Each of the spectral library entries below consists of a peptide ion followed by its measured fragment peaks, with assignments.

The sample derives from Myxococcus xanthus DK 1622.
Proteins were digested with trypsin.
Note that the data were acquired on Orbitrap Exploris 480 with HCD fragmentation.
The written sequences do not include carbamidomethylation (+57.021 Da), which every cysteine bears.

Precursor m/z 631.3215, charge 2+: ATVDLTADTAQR
254.150 22 b3-H2O
261.127 5
268.166 2
272.161 2 b3
276.102 3
286.145 2
296.198 2
298.140 2 internal TVD-H2O
300.155 2
303.179 4 y2
310.176 2
312.154 2 internal DLT-H2O
316.151 11 internal TVD
328.187 5 internal VDL
330.166 3 internal DLT
356.168 2
360.195 8
369.175 5 b4-H2O
372.157 7
374.214 5 y3
383.190 9
387.187 22 b4
389.184 2
401.204 3 internal DLTA
411.224 3
429.233 5 internal TVDL
438.233 2 y8^2+
454.265 2
455.249 3
460.254 2
461.230 5
466.229 2
472.276 7 a5
473.286 2
475.263 21 y4
482.262 8 b5-H2O
482.730 2
483.257 2
484.240 3
486.742 4 y9-H2O^2+
500.274 4 b5
506.735 3
509.771 3
514.731 13
521.809 2
523.254 2
525.268 2
530.278 2
532.291 5
536.278 4 y10-H2O^2+
545.287 2
549.259 2
565.289 2
573.331 3
583.309 4 b6-H2O
589.768 2
590.289 26 y5
613.316 3
613.810 2
621.780 2
622.319 6 precursor-H2O^2+
625.290 2
643.319 2 y6-H2O
644.378 11
645.367 5
661.326 56 y6
661.471 2
664.379 2
668.319 2
685.297 4
725.330 2
728.377 2
743.442 4
745.342 2 y7-NH3
755.384 2
762.374 100 y7
792.473 2
812.421 3
816.332 4
817.359 2
820.888 2
832.341 2
854.476 2
857.450 3 y8-H2O
858.443 2
871.498 3
875.457 35 y8
898.392 3
901.438 14
921.450 2
964.461 2
972.476 7 y9-H2O
990.485 67 y9
1000.492 2
1012.459 8
1020.523 3
1028.458 4
1045.458 6
1071.540 2 y10-H2O
1089.552 19 y10
Certainty: very strong

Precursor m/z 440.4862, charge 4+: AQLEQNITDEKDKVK
260.160 3
268.166 2
290.145 3
294.144 3
303.177 2
308.653 2
313.188 17 b3
317.661 16
321.509 3 y8^3+
337.112 4
346.123 2 internal TDE
353.181 2 internal QLE-H2O
355.121 2
355.713 5
364.719 19 y6-H2O^2+
371.190 5 internal QLE
373.725 17 y6^2+
374.276 5 y3
382.191 3
385.867 2
391.196 41
405.173 3
407.189 2
414.231 2
418.247 6
422.233 6 y7-H2O^2+
422.723 5 y7-NH3^2+
425.210 3
431.239 25 y7^2+
431.731 19
432.227 6
433.900 2
434.229 2
459.256 5
459.750 2
465.241 2
465.568 3
468.208 3
471.902 2
472.758 17 y8-H2O^2+
481.762 100 y8^2+
483.254 2
485.234 4 internal LEQN
486.754 2
489.302 7 y4
501.266 2 internal EKDK
506.752 3
509.261 4
514.940 2
529.299 3 y9-H2O^2+
529.787 2 y9-NH3^2+
538.304 21 y9^2+
542.276 2
543.295 6
547.283 8
551.621 3
552.277 2 b5-H2O
565.252 2
569.298 2
570.289 9 b5
577.806 2
582.324 3
586.814 12 y10-NH3^2+
589.247 3
595.321 15 y10^2+
600.806 3
601.315 4
616.306 3
617.396 5 y5
633.310 2
634.316 76
641.834 3
642.327 8
649.288 2
650.842 12 y11-NH3^2+
652.331 2
659.353 5 y11^2+
664.317 2
667.313 8 b6-NH3
668.302 3
684.331 12 b6
696.318 5
697.341 3
697.848 11
706.361 11
714.869 2 y12-H2O^2+
715.365 8 y12-NH3^2+
717.339 3
723.880 2 y12^2+
746.443 8 y6
763.364 2
765.356 2
767.355 5
780.399 2 b7-NH3
781.384 20
798.402 2 b14-NH3^2+
799.377 2
816.406 6
861.469 9 y7
962.513 10 y8
Certainty: very strong

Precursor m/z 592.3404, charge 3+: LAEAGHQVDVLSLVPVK
254.150 11
261.160 3
262.119 5
268.167 3
282.145 5
294.181 8
296.198 4
300.156 6
305.110 3
312.156 100
314.165 9 b3
326.171 5
330.151 3
343.234 54 y3
355.070 7
358.161 6
367.174 4
383.193 4
391.214 5
397.249 12
405.218 7
411.225 4
412.216 8
422.241 7
425.240 21
426.736 5
429.198 4
442.302 10 y4
460.230 56
460.731 84
496.765 4
498.217 3
498.910 5
499.227 6
508.276 3
526.287 9
536.269 4
537.267 17
554.282 41
555.379 3 y5
594.287 5
601.816 4 b12-H2O^2+
608.282 4
611.304 14
625.319 13
626.311 7
642.418 27 y6
651.336 6
652.309 9
656.410 26
667.403 4 y12^2+
668.340 3
696.399 6
706.372 4
707.362 6
709.315 85
724.383 8
725.393 9
731.431 8 y14^2+
731.924 6
737.344 9
737.869 5
747.858 5
754.368 8
755.357 6
755.505 20 y7
756.351 3
773.358 4
778.419 3
781.418 5
786.944 11 y15-H2O^2+
792.372 4
795.946 23 y15^2+
822.398 27
823.403 34
831.466 25 y16^2+
836.407 3
853.432 8
854.409 5
868.574 5
876.541 5
901.443 4
902.440 6
919.451 76
920.219 4
920.455 98
923.483 6
955.604 5
969.596 8 y9
1020.511 12 b10
1030.489 3
1031.494 7
1048.501 5
1049.503 6
1068.677 4 y10
1196.732 4 y11
1248.661 5
1276.598 3
1277.613 8
1319.704 4
Certainty: very strong

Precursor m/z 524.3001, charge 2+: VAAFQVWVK
254.150 9
258.160 4
268.167 2
271.140 6
271.176 2
272.163 6
276.134 9
286.151 5
295.676 2
298.141 7
299.171 3
316.150 9
322.152 2
325.188 2
339.241 3
342.211 3
343.200 2
347.171 14 internal AFQ
361.225 3
370.209 3
375.147 2
375.203 6 internal FQV
381.214 4
382.212 2
383.228 4
385.254 4
397.190 2
401.233 4
403.731 7 y6^2+
409.732 4
414.211 2 internal QVW
418.209 4 internal AAFQ
432.261 31 y3
434.257 3
439.250 3 y7^2+
446.240 14 internal AFQV
459.269 4
472.291 10
480.939 2
481.271 2
489.282 2 a5
490.261 6
494.298 2
494.784 3
496.254 2
503.296 6
513.282 4 internal QVWV
516.253 20
517.278 7 b5
530.297 3
531.330 23 y4
558.810 8
561.289 5
590.346 13
594.333 13
600.275 2
603.342 8
604.333 3
609.326 4
610.322 2
616.383 6
619.356 30
626.280 2
632.319 11
641.375 3
642.362 10 y5-NH3
643.357 3
650.874 2
659.388 35 y5
674.387 14
695.315 3
699.351 8
703.364 7
705.371 18
707.361 2
729.915 2
730.410 3
731.389 7
732.435 7
736.434 2
756.393 5
757.407 3
796.405 3
802.421 5 b7
805.427 7
806.455 47 y6
818.456 21
819.469 25
827.427 4
842.382 4
860.476 2
862.443 15
863.434 2
877.493 100 y7
878.278 2
916.493 3
917.514 10
934.499 16
948.530 57 y8
988.567 6
Certainty: strong